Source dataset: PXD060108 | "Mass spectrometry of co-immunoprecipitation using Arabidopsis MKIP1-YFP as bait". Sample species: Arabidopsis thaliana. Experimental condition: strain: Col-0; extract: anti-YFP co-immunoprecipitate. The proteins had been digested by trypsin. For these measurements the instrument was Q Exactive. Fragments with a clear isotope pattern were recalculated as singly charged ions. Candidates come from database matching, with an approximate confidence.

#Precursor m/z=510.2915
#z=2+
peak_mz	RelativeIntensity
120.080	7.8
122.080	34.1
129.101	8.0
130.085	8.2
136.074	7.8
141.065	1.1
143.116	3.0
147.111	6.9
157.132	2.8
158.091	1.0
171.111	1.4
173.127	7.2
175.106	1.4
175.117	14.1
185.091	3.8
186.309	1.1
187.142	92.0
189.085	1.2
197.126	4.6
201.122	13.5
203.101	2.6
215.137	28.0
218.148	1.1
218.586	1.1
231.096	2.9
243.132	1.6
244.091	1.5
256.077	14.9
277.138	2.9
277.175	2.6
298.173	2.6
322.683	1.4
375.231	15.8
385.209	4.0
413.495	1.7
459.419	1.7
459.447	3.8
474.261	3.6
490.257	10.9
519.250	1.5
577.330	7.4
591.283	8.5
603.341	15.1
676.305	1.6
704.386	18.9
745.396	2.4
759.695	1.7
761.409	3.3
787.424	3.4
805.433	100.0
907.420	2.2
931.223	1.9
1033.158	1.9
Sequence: TLTTLDISR
Estimated probability: 0.99
Modifications: none
Chemical formula: C43H78N12O16
Mass error: +2.5 ppm
Intensity explained: 68%
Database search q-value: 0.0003
Measured neutral mass: 1018.568 Da
Residues whose order the peaks leave open: T1-L2, I7-S8
Annotated peaks: 805.433 y7 | 187.142 a2 | 215.137 b2 | 704.386 y6 | 375.231 y3 | 603.341 y5 | 175.117 y1 | 201.122 int(IS) | 490.257 y4 | 173.127 int(IS-CO) | 197.126 b2-H2O | 185.091 int(TT-H2O) | 787.424 y7-H2O | 203.101 int(TT) | 298.173 b3-H2O | 175.106 int(TT-CO) | 158.091 y1-NH3